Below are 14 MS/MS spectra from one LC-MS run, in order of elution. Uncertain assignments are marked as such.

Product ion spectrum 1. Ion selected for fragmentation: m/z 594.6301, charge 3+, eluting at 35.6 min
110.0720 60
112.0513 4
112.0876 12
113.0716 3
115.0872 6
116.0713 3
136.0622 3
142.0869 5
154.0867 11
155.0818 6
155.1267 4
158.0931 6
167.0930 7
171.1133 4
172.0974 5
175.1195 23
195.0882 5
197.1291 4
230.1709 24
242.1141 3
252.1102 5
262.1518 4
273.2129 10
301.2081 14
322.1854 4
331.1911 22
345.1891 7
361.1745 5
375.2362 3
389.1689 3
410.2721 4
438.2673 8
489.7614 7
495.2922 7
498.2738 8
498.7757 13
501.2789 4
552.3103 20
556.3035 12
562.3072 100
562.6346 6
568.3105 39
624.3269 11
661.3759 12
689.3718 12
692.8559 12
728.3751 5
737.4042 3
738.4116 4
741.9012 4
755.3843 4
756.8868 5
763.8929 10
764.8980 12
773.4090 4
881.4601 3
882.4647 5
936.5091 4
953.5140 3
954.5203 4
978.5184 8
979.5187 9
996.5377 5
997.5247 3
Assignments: 110.07 [imm H], 230.17 [whole tag], 175.12 [y1], 552.31 [b4], 301.21 [b1], 661.38 [a5], 112.09 [imm R-NH3], 689.37 [b5], 273.21 [a1], 498.27 [y10-H3PO4^2+], 438.27 [b2], 345.19 [b5^2+], 495.29 [b3], 158.09 [y1-NH3], 252.11 [internal HGG], 410.27 [a2], 501.28 [y5-H3PO4], 262.15 [y2], 389.17 [internal HGGH], 242.11 [internal PGS], 375.24 [y3]
What it could be:
  [TMT6plex]-AHGGHPGSPRGS[Phospho]LSR [60%]
  [TMT6plex]-AHGGHPGS[Phospho]PRGSLSR [35%]
The fragments leave the site open.
Protein: Proline-rich transmembrane protein 2 (Prrt2, E9PUL5) | Residues: 237-251 | Species: Mus musculus

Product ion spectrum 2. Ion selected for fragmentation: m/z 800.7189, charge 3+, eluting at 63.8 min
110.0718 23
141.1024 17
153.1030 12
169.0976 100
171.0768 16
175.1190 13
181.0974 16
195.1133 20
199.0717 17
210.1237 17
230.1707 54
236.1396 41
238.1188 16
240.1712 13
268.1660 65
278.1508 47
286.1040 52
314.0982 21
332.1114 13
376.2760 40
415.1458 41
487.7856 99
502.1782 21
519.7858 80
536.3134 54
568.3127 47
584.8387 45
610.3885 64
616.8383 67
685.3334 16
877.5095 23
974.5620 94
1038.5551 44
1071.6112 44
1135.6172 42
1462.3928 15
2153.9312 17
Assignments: 487.79 [y7-CH4SO^2+], 974.56 [y7-CH4SO], 519.79 [y7^2+], 616.84 [y9^2+], 268.17 [internal PAV], 610.39 [y3], 536.31 [y8-CH4SO^2+], 230.17 [whole tag], 568.31 [y8^2+], 584.84 [y9-CH4SO^2+], 1038.56 [y7], 1071.61 [y8-CH4SO], 1135.62 [y8], 415.15 [b4-H2O], 376.28 [y1], 877.51 [y6-CH4SO], 110.07 [imm H], 502.18 [b5-H3PO4], 314.10 [b3-H2O], 199.07 [b2-H2O], 332.11 [b3]
What it could be:
  [Acetyl]-SSDTS[Phospho]PAVVTTPPPPSM[Oxidation]PHK[TMT6plex] [45%]
  [Acetyl]-SSDT[Phospho]SPAVVTTPPPPSM[Oxidation]PHK[TMT6plex] [15%]
  [Acetyl]-SSDTSPAVVTT[Phospho]PPPPSM[Oxidation]PHK[TMT6plex] [10%]
  [Acetyl]-SSDTSPAVVT[Phospho]TPPPPSM[Oxidation]PHK[TMT6plex] [5%]
The fragments leave the site open.

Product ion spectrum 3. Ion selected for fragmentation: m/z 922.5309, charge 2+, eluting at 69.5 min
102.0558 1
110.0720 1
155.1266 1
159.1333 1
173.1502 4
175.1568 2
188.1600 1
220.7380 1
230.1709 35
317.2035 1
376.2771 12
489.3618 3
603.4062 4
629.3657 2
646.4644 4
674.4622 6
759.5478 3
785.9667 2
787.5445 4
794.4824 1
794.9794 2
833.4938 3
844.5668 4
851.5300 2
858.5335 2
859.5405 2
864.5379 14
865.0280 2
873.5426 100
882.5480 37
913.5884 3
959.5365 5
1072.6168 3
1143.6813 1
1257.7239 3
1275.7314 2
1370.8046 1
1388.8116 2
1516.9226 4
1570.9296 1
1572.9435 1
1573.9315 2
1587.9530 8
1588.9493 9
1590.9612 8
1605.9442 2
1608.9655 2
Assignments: 873.54 [prec-H3PO4^2+], 230.17 [whole tag], 376.28 [y1], 674.46 [b2], 959.54 [y7-H3PO4], 646.46 [a2], 603.41 [y3], 787.54 [b3], 844.57 [b4], 489.36 [y2], 913.59 [b5-H3PO4], 1257.72 [b8-H3PO4], 833.49 [y5], 1072.62 [y8-H3PO4], 759.55 [a3], 629.37 [b8-H3PO4^2+], 1370.80 [b9-H3PO4], 317.20 [b1], 1143.68 [b7-H3PO4], 102.06 [imm E]
What it could be:
  [TMT6plex]-SK[TMT6plex]IGS[Phospho]TENLK[TMT6plex] [98%]
Chemical formula: C69[13C]12H142N16[15N]3O26P | Explained intensity: 62% | Bonds covered: 8 of 9 | Protein: Microtubule-associated protein tau (Mapt, P10637) | Residues: 550-559 | Species: Mus musculus | Order not shown by the fragments: T6-E7

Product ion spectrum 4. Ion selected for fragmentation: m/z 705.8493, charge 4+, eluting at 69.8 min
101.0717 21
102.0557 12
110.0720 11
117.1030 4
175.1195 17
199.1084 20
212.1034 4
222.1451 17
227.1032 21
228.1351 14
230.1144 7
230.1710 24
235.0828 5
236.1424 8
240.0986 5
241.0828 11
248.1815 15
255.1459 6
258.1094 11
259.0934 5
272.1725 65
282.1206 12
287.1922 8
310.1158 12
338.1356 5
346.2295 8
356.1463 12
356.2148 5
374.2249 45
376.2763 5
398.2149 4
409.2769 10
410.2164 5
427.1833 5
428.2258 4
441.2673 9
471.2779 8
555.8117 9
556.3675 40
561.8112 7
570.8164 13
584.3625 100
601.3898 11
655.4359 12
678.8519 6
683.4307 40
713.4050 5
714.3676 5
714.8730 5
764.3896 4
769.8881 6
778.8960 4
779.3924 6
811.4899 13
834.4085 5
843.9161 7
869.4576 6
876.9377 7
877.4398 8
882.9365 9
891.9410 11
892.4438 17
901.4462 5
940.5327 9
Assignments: 584.36 [b4], 272.17 [y2], 374.22 [b2], 556.37 [a4], 683.43 [b5], 230.17 [whole tag], 101.07 [imm Q], 227.10 [internal EP], 199.11 [internal EP-CO], 175.12 [y1], 892.44 [y14-H3PO4^2+ isotope], 228.14 [internal VQ], 811.49 [b6], 570.82 [y8-H3PO4^2+], 102.06 [imm E], 655.44 [a5], 356.15 [internal EPE], 258.11 [internal QE], 891.94 [y14-H3PO4^2+], 241.08 [internal EE-H2O], 940.53 [b7], 346.23 [a2], 287.19 [b1], 471.28 [b3], 230.11 [internal QE-CO], 779.39 [y12-H3PO4^2+ isotope], 255.15 [y2-NH3], 678.85 [y10-H3PO4^2+], 714.87 [y11-H3PO4^2+ isotope], 338.14 [internal EPE-H2O], 240.10 [internal QE-H2O], 356.21 [b2-H2O], 427.18 [internal PEEA], 714.37 [y11-H3PO4^2+], 259.09 [internal EE], 713.41 [internal EPK[TMT6plex]E], 778.90 [y12-H3PO4^2+], 428.23 [y4-H3PO4]
What it could be:
  [TMT6plex]-GSPIVQEPEEASEPK[TMT6plex]EESS[Phospho]PR [85%]
  [TMT6plex]-GSPIVQEPEEASEPK[TMT6plex]EES[Phospho]SPR [15%]
The fragments leave the site open.
Chemical formula: C111[13C]8H193N28[15N]2O46P | Explained intensity: 75% | Bonds covered: 9 of 20 | Protein: Ankyrin-2 (Ank2, Q8C8R3) | Residues: 3763-3783 | Species: Mus musculus | Order not shown by the fragments: P8-S19

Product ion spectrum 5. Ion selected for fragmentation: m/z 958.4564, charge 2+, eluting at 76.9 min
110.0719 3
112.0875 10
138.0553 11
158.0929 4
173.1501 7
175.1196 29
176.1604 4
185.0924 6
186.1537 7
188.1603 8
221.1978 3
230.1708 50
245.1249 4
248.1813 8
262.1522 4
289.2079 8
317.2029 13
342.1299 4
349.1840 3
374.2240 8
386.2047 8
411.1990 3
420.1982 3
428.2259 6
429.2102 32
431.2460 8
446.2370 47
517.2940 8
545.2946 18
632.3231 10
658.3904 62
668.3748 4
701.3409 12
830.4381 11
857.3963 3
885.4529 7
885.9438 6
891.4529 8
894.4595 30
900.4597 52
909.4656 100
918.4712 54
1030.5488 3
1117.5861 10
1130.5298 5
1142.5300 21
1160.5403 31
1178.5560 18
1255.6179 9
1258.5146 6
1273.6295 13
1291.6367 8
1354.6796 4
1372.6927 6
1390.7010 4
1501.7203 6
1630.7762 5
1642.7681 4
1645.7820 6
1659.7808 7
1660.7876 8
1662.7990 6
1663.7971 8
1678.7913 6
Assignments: 909.47 [prec-H3PO4^2+], 658.39 [y6], 230.17 [whole tag], 446.24 [y4], 429.21 [y4-NH3], 1160.54 [b11-H3PO4], 175.12 [y1], 545.29 [b4], 1273.63 [b12-H3PO4], 317.20 [b1], 701.34 [b6-H3PO4], 830.44 [y8], 112.09 [imm R-NH3], 632.32 [b5], 1117.59 [y11], 517.29 [a4], 374.22 [b2], 431.25 [b3], 289.21 [a1], 1501.72 [y16-H3PO4], 428.23 [y4-H2O], 185.09 [internal PS], 1372.69 [b13-H3PO4], 1258.51 [b11], 158.09 [y1-NH3], 245.12 [y2-NH3], 262.15 [y2], 1030.55 [y10], 349.18 [y3]
What it could be:
  [TMT6plex]-SGGNSS[Phospho]SSLGDIVPSSR [95%]
Chemical formula: C71[13C]4H128N22[15N]O33P | Explained intensity: 60% | Bonds covered: 13 of 16 | Protein: Voltage-dependent L-type calcium channel subunit beta-2 (Cacnb2, Q8CC27) | Residues: 196-212 | Species: Mus musculus | Order not shown by the fragments: S8-L9, G10-D11, I12-V13

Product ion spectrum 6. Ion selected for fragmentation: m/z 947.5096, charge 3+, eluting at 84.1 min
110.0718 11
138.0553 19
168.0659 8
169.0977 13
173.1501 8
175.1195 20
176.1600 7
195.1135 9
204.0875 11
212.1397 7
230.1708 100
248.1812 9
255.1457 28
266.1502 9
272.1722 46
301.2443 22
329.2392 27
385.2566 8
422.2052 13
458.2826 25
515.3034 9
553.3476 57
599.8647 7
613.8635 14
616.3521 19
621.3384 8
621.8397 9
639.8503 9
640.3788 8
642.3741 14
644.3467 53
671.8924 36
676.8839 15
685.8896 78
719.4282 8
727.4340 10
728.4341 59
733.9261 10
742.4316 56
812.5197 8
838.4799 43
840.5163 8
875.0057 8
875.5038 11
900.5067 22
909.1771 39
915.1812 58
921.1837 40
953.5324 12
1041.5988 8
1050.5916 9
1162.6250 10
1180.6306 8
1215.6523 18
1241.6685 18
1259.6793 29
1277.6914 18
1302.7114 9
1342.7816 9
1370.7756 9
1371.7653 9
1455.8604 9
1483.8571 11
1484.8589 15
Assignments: 230.17 [whole tag], 685.89 [b9^2+], 553.35 [y5], 742.43 [b10^2+], 644.35 [b4], 272.17 [y2], 838.48 [y8], 1259.68 [y13-H3PO4], 255.15 [y2-NH3], 329.24 [b1], 458.28 [b2], 301.24 [a1], 175.12 [y1], 616.35 [a4], 676.88 [b9-H2O^2+], 1484.86 [b10 isotope], 642.37 [b8^2+], 613.86 [b7^2+], 169.10 [internal PA], 1483.86 [b10], 875.50 [b13^2+ isotope], 727.43 [internal PQK[TMT6plex]GS], 1162.63 [y12-H3PO4], 195.11 [internal PP], 1455.86 [a10], 1370.78 [b9], 266.15 [internal PPA], 515.30 [b3], 1342.78 [a9], 840.52 [internal PQK[TMT6plex]GSL], 875.01 [b13^2+], 385.26 [y3], 640.38 [y6]
What it could be:
  [TMT6plex]-VEGEPQK[TMT6plex]GSLPPASS[Phospho]PTSPALPR [85%]
  [TMT6plex]-VEGEPQK[TMT6plex]GSLPPAS[Phospho]SPTSPALPR [10%]
The fragments leave the site open.
Chemical formula: C116[13C]8H205N30[15N]2O41P | Explained intensity: 61% | Bonds covered: 15 of 22 | Protein: SH3 and multiple ankyrin repeat domains protein 1 (Shank1, D3YZU1) | Residues: 1124-1146 | Species: Mus musculus | Order not shown by the fragments: P5-K7, P11-A13, S14-S15, P16-T17, P19-A20

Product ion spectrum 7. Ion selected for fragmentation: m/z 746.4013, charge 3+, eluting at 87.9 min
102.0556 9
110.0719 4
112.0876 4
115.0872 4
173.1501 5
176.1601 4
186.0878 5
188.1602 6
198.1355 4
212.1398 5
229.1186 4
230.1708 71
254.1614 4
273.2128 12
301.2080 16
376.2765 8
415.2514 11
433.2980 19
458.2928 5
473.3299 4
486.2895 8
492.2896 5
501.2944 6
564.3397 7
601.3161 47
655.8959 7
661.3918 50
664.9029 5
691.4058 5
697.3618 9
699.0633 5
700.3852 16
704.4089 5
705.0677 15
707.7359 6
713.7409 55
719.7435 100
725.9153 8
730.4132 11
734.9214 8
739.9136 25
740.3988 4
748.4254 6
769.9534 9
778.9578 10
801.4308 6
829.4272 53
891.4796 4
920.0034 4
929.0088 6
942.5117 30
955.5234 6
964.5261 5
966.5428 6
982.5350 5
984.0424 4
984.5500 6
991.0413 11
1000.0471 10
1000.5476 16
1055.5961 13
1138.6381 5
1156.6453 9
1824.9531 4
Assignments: 230.17 [whole tag], 713.74 [prec-H3PO4^3+], 829.43 [b6], 661.39 [y4], 601.32 [b4], 942.51 [b7], 739.91 [b12-H3PO4^2+], 433.30 [y2], 700.39 [b5], 301.21 [b1], 1055.60 [b8], 273.21 [a1], 730.41 [y5-H2O], 415.25 [b2], 102.06 [imm E], 769.95 [y12-H3PO4^2+], 376.28 [y1], 486.29 [b3], 655.90 [y10-H3PO4^2+], 564.34 [y3], 748.43 [y5], 984.55 [y7-NH3], 801.43 [a6], 501.29 [y7^2+], 458.29 [a3], 492.29 [y7-H2O^2+], 186.09 [internal NA], 1138.64 [b9-H3PO4], 920.00 [y15-H3PO4^2+], 229.12 [internal VE], 112.09 [imm R-NH3], 740.40 [prec-H2O^3+], 254.16 [internal PR]
What it could be:
  [TMT6plex]-ANADVEIIT[Phospho]PRSPMGK[TMT6plex] [65%]
  [TMT6plex]-ANADVEIITPRS[Phospho]PMGK[TMT6plex] [35%]
The fragments leave the site open.
Protein: Phospholipid phosphatase-related protein type 4 (Plppr4, Q7TME0) | Residues: 393-408 | Species: Mus musculus

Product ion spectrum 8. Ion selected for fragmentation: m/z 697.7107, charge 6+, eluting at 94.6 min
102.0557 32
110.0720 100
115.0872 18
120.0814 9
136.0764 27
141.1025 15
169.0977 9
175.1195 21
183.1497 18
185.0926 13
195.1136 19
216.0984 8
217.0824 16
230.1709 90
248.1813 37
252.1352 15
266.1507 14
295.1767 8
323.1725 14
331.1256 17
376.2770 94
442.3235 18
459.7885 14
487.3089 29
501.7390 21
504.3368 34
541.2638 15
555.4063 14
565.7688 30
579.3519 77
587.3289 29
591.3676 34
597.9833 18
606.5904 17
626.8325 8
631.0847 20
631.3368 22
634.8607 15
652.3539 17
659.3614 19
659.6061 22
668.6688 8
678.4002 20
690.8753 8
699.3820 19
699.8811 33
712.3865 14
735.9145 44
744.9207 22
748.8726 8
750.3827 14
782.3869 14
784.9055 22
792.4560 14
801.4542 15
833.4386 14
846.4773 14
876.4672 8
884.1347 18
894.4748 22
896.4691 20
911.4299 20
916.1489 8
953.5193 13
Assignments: 110.07 [imm H], 376.28 [y1], 230.17 [whole tag], 579.35 [b7-H3PO4^2+], 735.91 [b10-H3PO4^2+], 591.37 [y3], 504.34 [y2], 102.06 [imm E], 487.31 [y2-NH3], 784.91 [b10^2+], 894.47 [y6], 678.40 [y4], 331.13 [internal TND], 541.26 [internal PITND], 792.46 [b11-H3PO4^2+], 459.79 [b4^2+], 876.47 [y6-H2O]
What it could be:
  [TMT6plex]-ETTK[TMT6plex]VGT[Phospho]PTDIHSEK[TMT6plex]ELPITNDITDSSQK[TMT6plex] [80%]

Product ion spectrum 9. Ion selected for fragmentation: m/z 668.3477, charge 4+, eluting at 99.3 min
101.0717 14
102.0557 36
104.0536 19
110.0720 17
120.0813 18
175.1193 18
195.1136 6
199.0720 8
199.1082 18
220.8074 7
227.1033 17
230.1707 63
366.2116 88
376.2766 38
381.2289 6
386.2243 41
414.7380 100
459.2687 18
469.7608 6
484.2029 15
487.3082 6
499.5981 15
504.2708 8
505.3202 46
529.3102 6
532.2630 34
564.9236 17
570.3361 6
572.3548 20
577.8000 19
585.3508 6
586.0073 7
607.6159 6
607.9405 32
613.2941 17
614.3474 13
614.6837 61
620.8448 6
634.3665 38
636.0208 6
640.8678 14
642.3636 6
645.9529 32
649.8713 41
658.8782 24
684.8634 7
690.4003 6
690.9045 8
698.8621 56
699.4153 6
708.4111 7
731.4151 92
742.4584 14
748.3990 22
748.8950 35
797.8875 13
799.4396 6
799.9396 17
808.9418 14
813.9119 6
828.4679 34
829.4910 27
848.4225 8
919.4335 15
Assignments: 414.74 [y5^2+], 731.42 [y4], 366.21 [y4^2+], 230.17 [whole tag], 698.86 [b8^2+], 505.32 [y2], 649.87 [b8-H3PO4^2+], 386.22 [b2-H3PO4], 376.28 [y1], 634.37 [y3], 102.06 [imm E], 748.90 [b9^2+ isotope], 828.47 [y5], 748.40 [b9^2+], 104.05 [imm M], 577.80 [b6^2+], 199.11 [internal EP-CO], 227.10 [internal EP], 484.20 [b2], 504.27 [b5-H2O^2+], 848.42 [b11-H2O^2+], 195.11 [internal PP], 469.76 [b4^2+], 585.35 [b7-H3PO4^2+], 813.91 [b10^2+], 487.31 [y2-H2O]
What it could be:
  [TMT6plex]-SS[Phospho]PK[TMT6plex]SEIEVMSEPPEEK[TMT6plex] [60%]
  [TMT6plex]-S[Phospho]SPK[TMT6plex]SEIEVMSEPPEEK[TMT6plex] [40%]
The fragments leave the site open.
Protein: SLIT-ROBO Rho GTPase-activating protein 2 (Srgap2, Q91Z67) | Residues: 795-811 | Species: Mus musculus

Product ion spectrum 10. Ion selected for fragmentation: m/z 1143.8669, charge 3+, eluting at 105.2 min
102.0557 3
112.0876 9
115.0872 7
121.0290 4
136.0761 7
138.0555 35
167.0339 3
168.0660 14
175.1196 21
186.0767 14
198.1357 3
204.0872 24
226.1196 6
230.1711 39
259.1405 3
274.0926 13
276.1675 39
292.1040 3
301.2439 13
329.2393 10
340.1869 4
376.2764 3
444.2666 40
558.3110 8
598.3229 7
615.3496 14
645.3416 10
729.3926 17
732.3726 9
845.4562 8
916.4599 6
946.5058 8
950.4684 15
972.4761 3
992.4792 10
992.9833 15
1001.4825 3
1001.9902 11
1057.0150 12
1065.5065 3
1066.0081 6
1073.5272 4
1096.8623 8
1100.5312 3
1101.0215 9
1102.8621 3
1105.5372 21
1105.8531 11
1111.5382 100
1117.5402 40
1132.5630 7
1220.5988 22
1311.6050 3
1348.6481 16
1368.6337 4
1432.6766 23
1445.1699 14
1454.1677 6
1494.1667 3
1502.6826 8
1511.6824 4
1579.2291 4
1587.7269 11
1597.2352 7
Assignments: 444.27 [b2], 230.17 [whole tag], 276.17 [y2], 1432.68 [y12], 1220.60 [y10], 175.12 [y1], 729.39 [y6], 1348.65 [b11], 950.47 [b16-H3PO4^2+], 992.98 [y17-H3PO4^2+ isotope], 615.35 [y5], 301.24 [a1], 1057.02 [y18-H3PO4^2+], 992.48 [y17-H3PO4^2+], 645.34 [b4], 329.24 [b1], 732.37 [b5], 112.09 [imm R-NH3], 558.31 [b3], 946.51 [b7], 845.46 [b6], 1132.56 [b9], 598.32 [y5-NH3], 226.12 [internal PQ], 1073.53 [y9], 340.19 [internal PLE], 102.06 [imm E], 972.48 [y8], 1100.53 [y19-H3PO4^2+], 259.14 [y2-NH3]
What it could be:
  [TMT6plex]-VDNSSLTGESEPQTRS[Phospho]PDFTNENPLETR [90%]
  [TMT6plex]-VDNSSLTGESEPQT[Phospho]RSPDFTNENPLETR [10%]
The fragments leave the site open.
Chemical formula: C136[13C]4H223N39[15N]O58P | Explained intensity: 49% | Bonds covered: 17 of 27 | Protein: Sodium/potassium-transporting ATPase subunit alpha-1 (Atp1a1, Q8VDN2) | Residues: 213-240 | Species: Mus musculus | Order not shown by the fragments: G8-E9, S10-E11, P12-S16, P17-D18, N21-E22, P24-E26

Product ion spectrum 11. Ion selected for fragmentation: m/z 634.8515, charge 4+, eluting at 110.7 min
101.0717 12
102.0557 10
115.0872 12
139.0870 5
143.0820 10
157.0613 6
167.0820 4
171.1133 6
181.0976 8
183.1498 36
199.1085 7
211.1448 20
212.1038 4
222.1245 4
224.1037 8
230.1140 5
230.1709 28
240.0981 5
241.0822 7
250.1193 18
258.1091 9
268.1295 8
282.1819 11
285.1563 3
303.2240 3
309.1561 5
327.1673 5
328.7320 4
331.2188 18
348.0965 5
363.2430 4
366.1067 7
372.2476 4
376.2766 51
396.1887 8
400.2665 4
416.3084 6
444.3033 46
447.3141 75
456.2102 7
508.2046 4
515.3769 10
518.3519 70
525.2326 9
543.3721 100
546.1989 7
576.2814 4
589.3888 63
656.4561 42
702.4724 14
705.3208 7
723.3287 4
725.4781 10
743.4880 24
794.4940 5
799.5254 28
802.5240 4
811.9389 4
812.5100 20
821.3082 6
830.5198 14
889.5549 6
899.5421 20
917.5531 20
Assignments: 543.37 [b3], 447.31 [y2], 518.35 [y3], 589.39 [y4], 376.28 [y1], 444.30 [b2], 656.46 [b4], 183.15 [internal PL-CO], 230.17 [whole tag], 799.53 [y6], 743.49 [b5], 812.51 [b6-H2O], 917.55 [b7], 899.54 [b7-H2O], 211.14 [internal PL], 331.22 [b1], 830.52 [b6], 702.47 [y5], 101.07 [imm Q], 115.09 [internal AA-CO], 282.18 [internal PLA], 725.48 [b5-H2O], 143.08 [internal AA], 515.38 [a3], 102.06 [imm E], 258.11 [internal QE], 181.10 [internal PT-H2O], 366.11 [internal PTS[Phospho]], 456.21 [internal PTQE], 199.11 [internal PT], 171.11 [internal PT-CO], 889.55 [a7], 416.31 [a2], 327.17 [internal PTQ], 240.10 [internal QE-H2O], 230.11 [internal TQ], 309.16 [internal PTQ-H2O], 348.10 [internal PTS[Phospho]-H2O], 400.27 [y6^2+], 212.10 [internal TQ-H2O], 802.52 [a6], 303.22 [a1]
What it could be:
  [TMT6plex]-TLVLSSSPTS[Phospho]PTQEPLAAAK[TMT6plex] [75%]
  [TMT6plex]-TLVLSSSPT[Phospho]SPTQEPLAAAK[TMT6plex] [10%]
  [TMT6plex]-TLVLSSSPTSPT[Phospho]QEPLAAAK[TMT6plex] [10%]
The fragments leave the site open.
Protein: Rab-3A-interacting protein (Rab3ip, Q68EF0) | Residues: 209-228 | Species: Mus musculus

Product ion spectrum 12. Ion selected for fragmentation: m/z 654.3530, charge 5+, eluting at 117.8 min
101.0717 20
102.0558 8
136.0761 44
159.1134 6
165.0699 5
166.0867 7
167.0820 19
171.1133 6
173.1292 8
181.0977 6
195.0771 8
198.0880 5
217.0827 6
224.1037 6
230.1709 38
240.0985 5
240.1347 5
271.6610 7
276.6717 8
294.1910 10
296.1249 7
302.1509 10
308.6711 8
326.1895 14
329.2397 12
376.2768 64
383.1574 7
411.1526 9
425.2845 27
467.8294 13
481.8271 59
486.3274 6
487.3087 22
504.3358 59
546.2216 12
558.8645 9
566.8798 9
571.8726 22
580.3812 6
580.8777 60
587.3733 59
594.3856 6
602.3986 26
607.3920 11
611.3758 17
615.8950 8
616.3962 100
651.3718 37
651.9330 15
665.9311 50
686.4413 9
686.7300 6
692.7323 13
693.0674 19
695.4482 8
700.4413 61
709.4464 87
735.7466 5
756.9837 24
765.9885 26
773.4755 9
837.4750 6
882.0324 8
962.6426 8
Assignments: 616.40 [b7^2+], 709.45 [b9^2+], 376.28 [y1], 700.44 [b9-H2O^2+], 580.88 [b6^2+], 481.83 [b4^2+], 504.34 [y2], 587.37 [y3-CH4SO], 665.93 [b8^2+], 136.08 [imm Y], 230.17 [whole tag], 651.37 [y3], 425.28 [b3^2+], 765.99 [b10^2+], 756.98 [b10-H2O^2+], 487.31 [y2-NH3], 571.87 [b6-H2O^2+], 101.07 [imm Q], 326.19 [y3^2+], 329.24 [b1], 607.39 [b7-H2O^2+], 294.19 [y3-CH4SO^2+], 686.44 [y4-CH4SO], 773.48 [y5-CH4SO], 102.06 [imm E], 882.03 [b12-H3PO4^2+], 962.64 [b4], 486.33 [y2-H2O], 837.48 [y5], 171.11 [internal AV], 217.08 [internal TD]
What it could be:
  [TMT6plex]-VYK[TMT6plex]LPTAVSLYS[Phospho]PTDEQSVM[Oxidation]QK[TMT6plex] [65%]
  [TMT6plex]-VYK[TMT6plex]LPTAVSLY[Phospho]SPTDEQSVM[Oxidation]QK[TMT6plex] [15%]
  [TMT6plex]-VYK[TMT6plex]LPTAVS[Phospho]LYSPTDEQSVM[Oxidation]QK[TMT6plex] [10%]
The fragments leave the site open.
Protein: Protein piccolo (Pclo, Q9QYX7) | Residues: 1818-1839 | Species: Mus musculus

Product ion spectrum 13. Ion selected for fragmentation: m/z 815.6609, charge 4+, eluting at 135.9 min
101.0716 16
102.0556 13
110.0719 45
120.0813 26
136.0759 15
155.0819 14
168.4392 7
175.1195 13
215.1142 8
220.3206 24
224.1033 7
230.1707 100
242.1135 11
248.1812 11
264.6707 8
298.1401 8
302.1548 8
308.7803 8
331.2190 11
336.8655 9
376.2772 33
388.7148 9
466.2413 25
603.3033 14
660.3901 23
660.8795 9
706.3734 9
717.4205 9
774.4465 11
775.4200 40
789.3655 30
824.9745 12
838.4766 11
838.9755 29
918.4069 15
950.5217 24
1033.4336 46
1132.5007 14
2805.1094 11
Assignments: 230.17 [whole tag], 1033.43 [y9], 110.07 [imm H], 775.42 [b5-H3PO4], 789.37 [y7], 120.08 [imm F], 466.24 [y4], 660.39 [b4-H3PO4], 101.07 [imm Q], 918.41 [y8], 603.30 [y5], 155.08 [internal PG], 1132.50 [y10], 102.06 [imm E], 175.12 [y1], 331.22 [b1], 774.45 [b10-H3PO4^2+], 838.48 [b11-H3PO4^2+], 242.11 [internal PGS], 717.42 [b9-H3PO4^2+], 660.88 [b8-H3PO4^2+], 215.11 [y2-NH3], 302.15 [y5^2+], 224.10 [internal PGS-H2O]
What it could be:
  [TMT6plex]-TLS[Phospho]FDTSK[TMT6plex]LNQPGSIVDEGEHSFGR [95%]
Chemical formula: C133[13C]8H222N35[15N]2O49P | Explained intensity: 70% | Bonds covered: 8 of 24 | Protein: Rab11 family-interacting protein 2 (Rab11fip2, G3XA57) | Residues: 275-299 | Species: Mus musculus | Order not shown by the fragments: L2-I15, G19-E20, S22-G24

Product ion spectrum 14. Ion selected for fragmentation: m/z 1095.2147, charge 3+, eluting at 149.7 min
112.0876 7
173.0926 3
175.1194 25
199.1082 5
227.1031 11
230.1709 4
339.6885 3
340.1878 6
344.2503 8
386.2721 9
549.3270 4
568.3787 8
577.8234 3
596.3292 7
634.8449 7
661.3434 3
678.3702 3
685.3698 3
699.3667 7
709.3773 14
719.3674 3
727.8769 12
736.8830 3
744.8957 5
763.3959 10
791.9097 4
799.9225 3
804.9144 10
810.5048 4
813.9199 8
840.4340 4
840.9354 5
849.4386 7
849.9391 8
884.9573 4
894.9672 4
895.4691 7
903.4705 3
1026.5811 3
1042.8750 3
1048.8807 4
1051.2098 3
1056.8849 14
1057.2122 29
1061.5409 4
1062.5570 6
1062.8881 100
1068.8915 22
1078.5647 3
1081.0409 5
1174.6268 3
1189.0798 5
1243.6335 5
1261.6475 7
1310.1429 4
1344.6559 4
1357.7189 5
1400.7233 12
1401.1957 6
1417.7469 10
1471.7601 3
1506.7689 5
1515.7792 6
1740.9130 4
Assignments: 175.12 [y1], 709.38 [y12^2+], 727.88 [b12-H3PO4^2+], 1400.72 [y12-NH3], 763.40 [b13-H3PO4^2+], 1417.75 [y12], 386.27 [b1], 568.38 [b3-H3PO4], 813.92 [b14-H3PO4^2+], 849.94 [b15-H3PO4^2+ isotope], 596.33 [y10^2+], 112.09 [imm R-NH3], 634.84 [b10-H3PO4^2+], 849.44 [b15-H3PO4^2+], 699.37 [b11-H3PO4^2+], 895.47 [y17^2+ isotope], 1062.56 [prec-H3PO4^3+], 340.19 [internal PEL], 744.90 [y13^2+], 894.97 [y17^2+], 884.96 [b16-H3PO4^2+], 549.33 [y4], 1061.54 [y9-NH3], 810.50 [b5-H3PO4], 230.17 [whole tag], 678.37 [y5], 1026.58 [b7-H3PO4], 1471.76 [y13-NH3], 339.69 [y5^2+], 1078.56 [y9], 903.47 [y7-NH3], 577.82 [b9-H3PO4^2+], 661.34 [y5-NH3], 1174.63 [y10-NH3]
What it could be:
  [TMT6plex]-RLS[Phospho]LESEGANEGATAAPELSALEEAFRR [85%]
  [TMT6plex]-RLSLES[Phospho]EGANEGATAAPELSALEEAFRR [10%]
The fragments leave the site open.
Chemical formula: C133[13C]4H225N39[15N]O51P | Explained intensity: 44% | Bonds covered: 9 of 27 | Protein: Tubulin polymerization-promoting protein (Tppp, Q7TQD2) | Residues: 29-56 | Species: Mus musculus | Order not shown by the fragments: L2-E11, G12-A15, P17-E18, S20-E23, A25-R27

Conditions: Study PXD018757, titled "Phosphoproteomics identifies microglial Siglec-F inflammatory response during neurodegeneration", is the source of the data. The sample derives from Mus musculus. Conditions of this sample: method: TMT labelled, phosphopeptide enrichment, LC-MS/MS. The protein sample was treated with trypsin for digestion. The data were collected using HCD fragmentation.